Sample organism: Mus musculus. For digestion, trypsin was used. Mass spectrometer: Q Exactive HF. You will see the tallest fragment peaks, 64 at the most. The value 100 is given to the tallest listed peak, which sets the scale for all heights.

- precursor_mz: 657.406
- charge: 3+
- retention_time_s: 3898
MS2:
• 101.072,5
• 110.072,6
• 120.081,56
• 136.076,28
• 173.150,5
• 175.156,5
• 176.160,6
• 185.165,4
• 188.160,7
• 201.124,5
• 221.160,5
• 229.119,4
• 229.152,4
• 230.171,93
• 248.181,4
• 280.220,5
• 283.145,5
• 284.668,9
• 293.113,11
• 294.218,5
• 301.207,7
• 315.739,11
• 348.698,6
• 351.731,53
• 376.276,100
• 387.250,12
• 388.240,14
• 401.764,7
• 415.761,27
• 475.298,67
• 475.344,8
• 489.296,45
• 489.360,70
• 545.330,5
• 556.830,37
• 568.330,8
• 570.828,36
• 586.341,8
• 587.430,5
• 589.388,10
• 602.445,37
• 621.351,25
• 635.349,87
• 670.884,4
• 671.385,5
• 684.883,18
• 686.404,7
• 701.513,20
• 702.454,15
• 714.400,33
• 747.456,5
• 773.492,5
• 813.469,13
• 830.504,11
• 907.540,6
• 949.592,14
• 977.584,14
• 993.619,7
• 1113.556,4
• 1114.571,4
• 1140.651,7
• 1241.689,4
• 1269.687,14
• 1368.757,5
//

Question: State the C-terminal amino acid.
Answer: Lysine, symbol K.

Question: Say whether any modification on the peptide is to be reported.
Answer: Yes. Modification list: a TMT 6/10/11-plex tag on the N-terminus, a TMT 6/10/11-plex tag on K1 and a TMT 6/10/11-plex tag on K11.

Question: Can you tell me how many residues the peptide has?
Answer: It contains 11 residues.

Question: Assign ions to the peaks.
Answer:
y1	376.276
y2	489.360
y3	602.445
y4	701.513
y6	993.619
b1	587.430
b1++	294.218
b2	702.454
b2++	351.731
b3	773.492
b3++	387.250
b4++	415.761
b5	977.584
b5++	489.296
b6	1140.651
b6++	570.828
b7	1269.687
b7++	635.349
b8	1368.757
b8++	684.883
a5	949.592
a7	1241.689
internal-EV-CO	201.124
internal-EV	229.119
internal-YE	293.113
Imm-F	120.081
Imm-Y	136.076
whole tag	230.171

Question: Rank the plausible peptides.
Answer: [TMT6plex]-K[TMT6plex]DAGFYEVILK[TMT6plex]
P(correct): 99%
Runners-up: none in contention

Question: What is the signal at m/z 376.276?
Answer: mz=376.276; ion=y1; description=the last residue (K), charge 1+